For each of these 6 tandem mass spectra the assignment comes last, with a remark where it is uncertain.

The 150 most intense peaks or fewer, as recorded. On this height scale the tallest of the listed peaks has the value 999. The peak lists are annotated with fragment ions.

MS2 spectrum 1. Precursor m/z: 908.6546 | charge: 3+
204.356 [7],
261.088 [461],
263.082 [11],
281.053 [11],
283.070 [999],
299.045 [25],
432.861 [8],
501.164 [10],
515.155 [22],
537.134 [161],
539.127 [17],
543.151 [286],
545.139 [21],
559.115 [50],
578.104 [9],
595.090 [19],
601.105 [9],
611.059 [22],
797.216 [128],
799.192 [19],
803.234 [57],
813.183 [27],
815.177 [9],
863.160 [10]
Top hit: not identified

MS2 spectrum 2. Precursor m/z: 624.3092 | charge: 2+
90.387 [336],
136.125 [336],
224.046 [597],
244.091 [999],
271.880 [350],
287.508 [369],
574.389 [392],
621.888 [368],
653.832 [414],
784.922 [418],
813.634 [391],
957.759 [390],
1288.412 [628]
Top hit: unknown

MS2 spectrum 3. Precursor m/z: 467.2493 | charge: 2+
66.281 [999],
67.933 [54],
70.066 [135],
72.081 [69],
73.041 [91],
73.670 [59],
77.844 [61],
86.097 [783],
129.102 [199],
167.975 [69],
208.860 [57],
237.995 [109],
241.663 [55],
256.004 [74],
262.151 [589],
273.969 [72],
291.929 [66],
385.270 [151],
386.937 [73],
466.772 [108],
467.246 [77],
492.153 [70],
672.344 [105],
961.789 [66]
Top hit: none found

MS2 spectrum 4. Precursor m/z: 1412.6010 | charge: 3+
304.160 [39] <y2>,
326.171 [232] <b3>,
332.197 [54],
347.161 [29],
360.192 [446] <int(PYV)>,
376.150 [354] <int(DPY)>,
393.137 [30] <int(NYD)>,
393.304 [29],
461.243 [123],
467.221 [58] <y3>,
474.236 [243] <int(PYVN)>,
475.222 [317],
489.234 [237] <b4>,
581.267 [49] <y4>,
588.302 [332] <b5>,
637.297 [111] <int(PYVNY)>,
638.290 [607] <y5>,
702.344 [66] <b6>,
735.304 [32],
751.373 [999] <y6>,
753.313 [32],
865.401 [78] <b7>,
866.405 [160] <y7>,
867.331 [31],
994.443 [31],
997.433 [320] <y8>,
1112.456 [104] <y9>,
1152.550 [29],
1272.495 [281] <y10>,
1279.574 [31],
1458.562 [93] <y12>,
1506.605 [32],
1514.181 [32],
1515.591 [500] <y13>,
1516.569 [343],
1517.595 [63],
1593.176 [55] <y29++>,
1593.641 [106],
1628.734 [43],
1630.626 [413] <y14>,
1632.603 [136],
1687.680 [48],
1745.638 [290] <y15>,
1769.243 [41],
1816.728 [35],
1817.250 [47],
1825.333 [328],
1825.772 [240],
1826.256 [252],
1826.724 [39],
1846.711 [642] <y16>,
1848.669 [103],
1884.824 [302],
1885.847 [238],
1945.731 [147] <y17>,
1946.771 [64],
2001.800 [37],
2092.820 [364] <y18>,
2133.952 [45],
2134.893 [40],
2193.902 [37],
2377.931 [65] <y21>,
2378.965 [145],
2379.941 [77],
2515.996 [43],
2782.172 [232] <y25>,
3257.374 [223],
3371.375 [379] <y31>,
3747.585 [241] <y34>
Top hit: IDPYVNYDAGTMNPVAHGEVFVTDDGGEC[Carbamidomethyl]DMDIGNYER
Conf.: 0.99

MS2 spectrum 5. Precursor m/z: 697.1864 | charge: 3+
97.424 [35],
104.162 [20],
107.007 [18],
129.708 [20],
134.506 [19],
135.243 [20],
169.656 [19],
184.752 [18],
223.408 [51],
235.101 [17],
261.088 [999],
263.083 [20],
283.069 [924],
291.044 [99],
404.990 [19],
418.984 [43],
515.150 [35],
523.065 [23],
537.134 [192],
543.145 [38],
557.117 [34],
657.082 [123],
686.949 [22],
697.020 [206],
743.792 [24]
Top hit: no peptide assigned

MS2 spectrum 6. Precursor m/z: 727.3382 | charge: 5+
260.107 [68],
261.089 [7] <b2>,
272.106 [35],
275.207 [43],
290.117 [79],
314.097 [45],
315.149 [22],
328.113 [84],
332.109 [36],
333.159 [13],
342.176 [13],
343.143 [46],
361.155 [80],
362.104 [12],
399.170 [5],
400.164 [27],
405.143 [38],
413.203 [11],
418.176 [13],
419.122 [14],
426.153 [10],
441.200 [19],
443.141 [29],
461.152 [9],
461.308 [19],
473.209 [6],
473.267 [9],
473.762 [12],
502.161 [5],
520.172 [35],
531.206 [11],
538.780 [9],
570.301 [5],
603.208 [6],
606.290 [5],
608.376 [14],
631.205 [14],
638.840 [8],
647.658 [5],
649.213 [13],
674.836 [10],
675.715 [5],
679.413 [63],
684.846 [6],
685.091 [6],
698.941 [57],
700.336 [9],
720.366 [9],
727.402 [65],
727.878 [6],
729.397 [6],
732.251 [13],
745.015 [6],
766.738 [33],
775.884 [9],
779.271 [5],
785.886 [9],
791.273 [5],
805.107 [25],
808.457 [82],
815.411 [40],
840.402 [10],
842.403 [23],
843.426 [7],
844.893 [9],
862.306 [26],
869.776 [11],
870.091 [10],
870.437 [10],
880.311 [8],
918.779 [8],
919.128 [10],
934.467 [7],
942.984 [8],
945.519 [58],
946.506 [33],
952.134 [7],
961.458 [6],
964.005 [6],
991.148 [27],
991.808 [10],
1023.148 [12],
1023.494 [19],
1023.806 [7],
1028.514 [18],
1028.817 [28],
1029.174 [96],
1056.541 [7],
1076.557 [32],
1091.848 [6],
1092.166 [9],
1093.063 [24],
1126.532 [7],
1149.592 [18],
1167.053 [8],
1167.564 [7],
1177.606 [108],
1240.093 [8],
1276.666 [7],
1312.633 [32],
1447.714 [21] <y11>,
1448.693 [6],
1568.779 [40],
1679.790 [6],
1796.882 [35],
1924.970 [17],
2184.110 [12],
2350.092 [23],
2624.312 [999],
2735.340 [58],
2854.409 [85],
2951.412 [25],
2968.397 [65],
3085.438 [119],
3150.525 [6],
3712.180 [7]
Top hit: [Acetyl]-M[Oxidation]ADSPADSRIEAIQDAYHVGYM[Oxidation]NEEVRISYK
Conf.: 0.25
Lower-ranked matches: M[Oxidation]ADSPADSRIEAIQDAYHVGYM[Oxidation]NEEVRISYK[Acetyl] (prob. 0.10)
Same sequence; the site is what is uncertain.

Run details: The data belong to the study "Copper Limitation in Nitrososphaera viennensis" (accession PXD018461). Species: Nitrososphaera viennensis EN76. The digesting enzyme was trypsin. Tandem mass spectra were obtained on Q Exactive Plus. Processing: isotope clusters collapsed and converted to charge 1; other peaks left as measured.